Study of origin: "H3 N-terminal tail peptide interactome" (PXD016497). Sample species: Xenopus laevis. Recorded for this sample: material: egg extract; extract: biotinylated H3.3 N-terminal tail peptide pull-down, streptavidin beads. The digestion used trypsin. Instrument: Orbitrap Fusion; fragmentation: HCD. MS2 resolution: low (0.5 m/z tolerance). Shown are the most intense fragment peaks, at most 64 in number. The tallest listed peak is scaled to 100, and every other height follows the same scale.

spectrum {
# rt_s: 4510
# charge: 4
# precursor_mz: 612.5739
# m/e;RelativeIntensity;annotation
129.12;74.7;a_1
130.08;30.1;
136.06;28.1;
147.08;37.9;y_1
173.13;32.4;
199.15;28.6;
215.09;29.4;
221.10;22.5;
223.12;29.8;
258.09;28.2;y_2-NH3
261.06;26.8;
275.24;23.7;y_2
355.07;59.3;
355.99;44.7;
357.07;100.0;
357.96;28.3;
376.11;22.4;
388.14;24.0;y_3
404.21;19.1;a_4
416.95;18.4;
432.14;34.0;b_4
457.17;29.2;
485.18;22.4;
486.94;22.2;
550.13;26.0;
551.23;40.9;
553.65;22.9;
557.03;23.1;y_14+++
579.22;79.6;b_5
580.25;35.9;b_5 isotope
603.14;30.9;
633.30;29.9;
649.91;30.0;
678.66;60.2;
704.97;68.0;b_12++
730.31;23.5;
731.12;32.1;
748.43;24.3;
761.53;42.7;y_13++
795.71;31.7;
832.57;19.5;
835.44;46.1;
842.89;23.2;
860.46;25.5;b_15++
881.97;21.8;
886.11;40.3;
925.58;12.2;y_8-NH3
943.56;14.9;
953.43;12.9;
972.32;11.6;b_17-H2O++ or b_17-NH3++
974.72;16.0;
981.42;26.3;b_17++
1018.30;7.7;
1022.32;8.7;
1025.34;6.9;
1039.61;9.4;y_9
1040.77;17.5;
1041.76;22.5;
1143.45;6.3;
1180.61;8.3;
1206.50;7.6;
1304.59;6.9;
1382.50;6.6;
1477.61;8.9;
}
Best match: RGFAFVTFDDHDPVDKIVLQK 99%
Modified residues: none | Molecular formula: C113H171N29O32 | Calculated mass: 2446.2645 Da | Cleavages seen: 10 of 20